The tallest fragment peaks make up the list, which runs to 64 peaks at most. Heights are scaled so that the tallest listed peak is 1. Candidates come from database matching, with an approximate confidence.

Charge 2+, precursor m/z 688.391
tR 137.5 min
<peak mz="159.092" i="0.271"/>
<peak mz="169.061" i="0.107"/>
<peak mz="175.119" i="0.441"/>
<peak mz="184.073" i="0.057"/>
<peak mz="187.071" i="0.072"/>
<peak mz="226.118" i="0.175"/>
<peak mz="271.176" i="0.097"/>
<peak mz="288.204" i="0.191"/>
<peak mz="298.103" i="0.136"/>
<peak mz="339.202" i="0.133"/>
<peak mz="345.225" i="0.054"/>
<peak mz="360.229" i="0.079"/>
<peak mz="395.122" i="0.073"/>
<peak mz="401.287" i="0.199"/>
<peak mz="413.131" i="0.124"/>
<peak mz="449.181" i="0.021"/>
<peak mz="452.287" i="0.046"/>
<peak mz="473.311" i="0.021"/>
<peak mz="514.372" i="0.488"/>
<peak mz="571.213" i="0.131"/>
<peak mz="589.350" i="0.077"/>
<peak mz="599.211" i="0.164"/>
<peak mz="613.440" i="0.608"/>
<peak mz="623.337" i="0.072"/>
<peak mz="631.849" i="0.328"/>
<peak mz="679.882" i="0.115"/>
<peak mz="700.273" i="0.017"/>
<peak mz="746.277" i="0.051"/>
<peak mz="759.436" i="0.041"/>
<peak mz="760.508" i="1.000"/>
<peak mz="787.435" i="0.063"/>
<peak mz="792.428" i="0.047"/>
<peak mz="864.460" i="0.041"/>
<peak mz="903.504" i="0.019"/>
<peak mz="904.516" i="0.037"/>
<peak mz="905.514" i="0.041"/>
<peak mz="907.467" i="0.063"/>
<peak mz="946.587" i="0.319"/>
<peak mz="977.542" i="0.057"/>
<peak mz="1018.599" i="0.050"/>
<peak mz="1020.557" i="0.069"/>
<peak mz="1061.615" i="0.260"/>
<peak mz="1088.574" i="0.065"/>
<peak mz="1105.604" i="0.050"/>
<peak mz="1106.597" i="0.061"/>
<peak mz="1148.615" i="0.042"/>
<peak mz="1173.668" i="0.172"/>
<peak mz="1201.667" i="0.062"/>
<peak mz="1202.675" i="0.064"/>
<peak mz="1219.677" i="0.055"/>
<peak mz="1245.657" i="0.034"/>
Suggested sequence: IPQLIAEIMGLR + a sodium ion in place of a proton (+21.982 Da) (site open)
Confidence: 90%
Taxon: Salmo salar; Precursor neutral mass: 1374.767 Da
Matched peaks: 175.119 is y_1; 271.176 is y_2-NH3; 288.204 is y_2; 339.202 is b_3; 345.225 is y_3; 452.287 is b_4; 589.350 is y_5; 623.337 is y_11-NH3^2; 631.849 is y_11^2; 679.882 is prec-NH3^2; 759.436 is a_7; 787.435 is b_7; 907.467 is y_8-NH3; 1020.557 is y_9-NH3; 1088.574 is b_10; 1148.615 is y_10-NH3; 1173.668 is a_11; 1201.667 is b_11; 1202.675 is b_11 iso1; 1245.657 is y_11-NH3

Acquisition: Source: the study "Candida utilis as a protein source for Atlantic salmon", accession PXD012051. Source organism: Salmo salar. Conditions of this sample: material: blood plasma. The protein sample was treated with trypsin for digestion. The mass spectrometer was Q Exactive.